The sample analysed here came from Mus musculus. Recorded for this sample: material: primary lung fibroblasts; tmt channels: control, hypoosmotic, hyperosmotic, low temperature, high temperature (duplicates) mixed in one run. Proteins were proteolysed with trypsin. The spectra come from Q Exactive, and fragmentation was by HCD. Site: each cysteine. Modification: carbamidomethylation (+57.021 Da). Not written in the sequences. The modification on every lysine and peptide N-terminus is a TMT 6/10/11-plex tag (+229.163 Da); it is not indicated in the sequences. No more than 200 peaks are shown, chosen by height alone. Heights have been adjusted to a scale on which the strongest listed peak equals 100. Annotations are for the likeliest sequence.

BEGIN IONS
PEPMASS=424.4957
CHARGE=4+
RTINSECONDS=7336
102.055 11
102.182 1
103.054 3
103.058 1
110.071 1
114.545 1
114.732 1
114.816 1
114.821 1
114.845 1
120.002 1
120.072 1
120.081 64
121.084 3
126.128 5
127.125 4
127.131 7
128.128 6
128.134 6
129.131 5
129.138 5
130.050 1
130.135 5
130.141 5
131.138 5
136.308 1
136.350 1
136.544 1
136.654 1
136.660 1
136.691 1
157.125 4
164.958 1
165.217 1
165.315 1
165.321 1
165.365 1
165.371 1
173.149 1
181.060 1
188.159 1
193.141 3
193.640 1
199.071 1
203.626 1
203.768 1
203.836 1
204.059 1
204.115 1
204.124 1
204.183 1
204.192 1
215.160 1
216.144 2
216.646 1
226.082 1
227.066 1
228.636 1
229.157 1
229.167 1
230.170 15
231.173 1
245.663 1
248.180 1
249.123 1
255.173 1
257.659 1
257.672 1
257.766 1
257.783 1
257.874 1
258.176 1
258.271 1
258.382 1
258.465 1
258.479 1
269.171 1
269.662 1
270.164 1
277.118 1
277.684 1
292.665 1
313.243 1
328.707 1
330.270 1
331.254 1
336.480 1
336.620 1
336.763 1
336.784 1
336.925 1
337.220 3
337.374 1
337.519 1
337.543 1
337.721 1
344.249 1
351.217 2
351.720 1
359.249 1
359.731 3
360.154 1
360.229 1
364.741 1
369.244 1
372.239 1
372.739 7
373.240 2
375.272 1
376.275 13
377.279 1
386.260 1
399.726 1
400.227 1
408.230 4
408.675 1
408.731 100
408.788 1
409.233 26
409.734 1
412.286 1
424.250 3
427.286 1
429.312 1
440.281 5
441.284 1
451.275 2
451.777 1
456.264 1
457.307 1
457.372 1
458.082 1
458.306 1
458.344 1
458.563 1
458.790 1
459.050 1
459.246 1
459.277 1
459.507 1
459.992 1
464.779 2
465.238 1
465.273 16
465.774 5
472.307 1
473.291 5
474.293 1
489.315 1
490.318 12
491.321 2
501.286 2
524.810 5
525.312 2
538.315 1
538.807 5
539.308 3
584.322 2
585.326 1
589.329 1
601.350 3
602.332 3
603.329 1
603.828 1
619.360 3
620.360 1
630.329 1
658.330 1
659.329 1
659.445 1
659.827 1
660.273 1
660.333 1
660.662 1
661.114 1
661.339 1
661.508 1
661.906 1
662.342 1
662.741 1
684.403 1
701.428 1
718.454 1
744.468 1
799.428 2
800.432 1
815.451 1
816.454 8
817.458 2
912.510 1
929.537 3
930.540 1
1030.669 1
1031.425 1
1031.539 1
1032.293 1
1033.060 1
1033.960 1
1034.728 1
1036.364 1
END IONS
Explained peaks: 376.275 is y1 +K, 490.318 is y2 +N, 245.663 is y2++, 619.360 is y3 +E, 193.640 is b1++ +R, 457.307 is b2 +A, 229.157 is b2++, 277.684 is b3++ +P, 701.428 is b4 +F, 351.217 is b4++, 816.454 is b5 +D, 408.731 is b5++, 929.537 is b6 +L, 465.273 is b6++, 538.807 is b7++ +F, 359.249 is y1-NH3, 472.307 is y2-H2O, 473.291 is y2-NH3, 601.350 is y3-H2O, 602.332 is y3-NH3, 440.281 is b2-NH3, 269.171 is b3-NH3++, 684.403 is b4-NH3, 799.428 is b5-NH3, 399.726 is b5-H2O++, 912.510 is b6-NH3, 456.264 is b6-H2O++, 429.312 is a2, 249.123 is int(FE-CO), 277.118 is int(FE), 360.154 is int(PFD), 102.055 is E immonium, 120.081 is F immonium, 230.170 is intact tag, 126.128 is reporter ion, 127.125 is reporter ion, 127.131 is reporter ion, 128.128 is reporter ion, 128.134 is reporter ion, 129.131 is reporter ion, 129.138 is reporter ion, 130.135 is reporter ion, 130.141 is reporter ion, 131.138 is reporter ion, 103.058 is E immonium isotope, 121.084 is F immonium isotope, 231.173 is intact tag isotope, 351.720 is b4++ isotope, 377.279 is y1 isotope, 400.227 is b5-H2O++ isotope, 409.233 is b5++ isotope, 409.734 is b5++ 2nd isotope, 441.284 is b2-NH3 isotope, 465.774 is b6++ isotope, 474.293 is y2-NH3 isotope, 491.321 is y2 isotope, 539.308 is b7++ isotope, 603.329 is y3-NH3 isotope, 620.360 is y3 isotope, 800.432 is b5-NH3 isotope, 817.458 is b5 isotope, 930.540 is b6 isotope
Assignment: RAPFDLFENK (99%)
PTMs: only the fixed ones
Elemental formula: C73[13C]8H125N17[15N]2O20
Calculated monoisotopic mass: 1693.9557 Da
Explained intensity: 78%
From protein: Heat shock protein HSP 90-beta (Hsp90ab1, P11499)
Position in protein: 338-347
Observed mass: 1693.954 Da
Order not shown by the fragments: none